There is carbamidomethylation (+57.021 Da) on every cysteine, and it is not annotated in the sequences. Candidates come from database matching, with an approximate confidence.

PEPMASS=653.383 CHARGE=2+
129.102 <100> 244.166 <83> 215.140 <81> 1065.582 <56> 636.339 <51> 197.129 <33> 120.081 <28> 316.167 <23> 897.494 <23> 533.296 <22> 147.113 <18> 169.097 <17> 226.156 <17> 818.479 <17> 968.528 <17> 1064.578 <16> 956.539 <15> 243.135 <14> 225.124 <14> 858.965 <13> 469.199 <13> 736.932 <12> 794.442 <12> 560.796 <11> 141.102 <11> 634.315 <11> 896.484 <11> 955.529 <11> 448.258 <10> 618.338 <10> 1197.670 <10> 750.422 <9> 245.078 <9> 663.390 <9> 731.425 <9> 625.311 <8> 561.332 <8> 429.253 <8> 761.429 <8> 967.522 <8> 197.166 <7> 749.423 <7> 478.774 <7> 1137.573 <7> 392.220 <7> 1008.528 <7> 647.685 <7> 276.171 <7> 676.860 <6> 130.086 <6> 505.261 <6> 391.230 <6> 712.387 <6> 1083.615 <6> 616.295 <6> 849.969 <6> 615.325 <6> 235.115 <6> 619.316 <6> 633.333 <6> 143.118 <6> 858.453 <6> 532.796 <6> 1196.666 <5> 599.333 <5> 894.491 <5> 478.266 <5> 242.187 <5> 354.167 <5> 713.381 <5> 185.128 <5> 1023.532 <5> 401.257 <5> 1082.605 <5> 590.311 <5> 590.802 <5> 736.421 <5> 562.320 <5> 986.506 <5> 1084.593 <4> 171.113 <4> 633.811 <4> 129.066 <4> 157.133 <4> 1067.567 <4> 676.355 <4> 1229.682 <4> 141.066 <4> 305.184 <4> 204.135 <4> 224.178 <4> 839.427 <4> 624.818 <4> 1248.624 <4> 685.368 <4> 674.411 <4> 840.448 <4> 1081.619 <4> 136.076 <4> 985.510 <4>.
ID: KIPAFLPFSTGK (confidence 99%)
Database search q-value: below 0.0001
Measured neutral mass: 1304.751 Da
Order taken from the database: K1-I2, P7-F8
Peak annotations:
y1-H2O 129.10
y6 636.34
imm F 120.08
y1 147.11
y10 1064.58
y8 896.48
y9 967.52
y7 749.42
y4 392.22
y1-NH3 130.09
y6-NH3 619.32
y10^2+ 532.80
b2 242.19
y3 305.18
y2 204.14
b2-H2O 224.18

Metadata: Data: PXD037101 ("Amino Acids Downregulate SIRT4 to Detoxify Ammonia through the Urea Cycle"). Species: Mus musculus. Recorded for this sample: material: liver; extract: carbamyl-lysine peptide immunoenrichment. Enzyme: trypsin. Mass spectrometer: Orbitrap Fusion Lumos. Fragmentation method: HCD.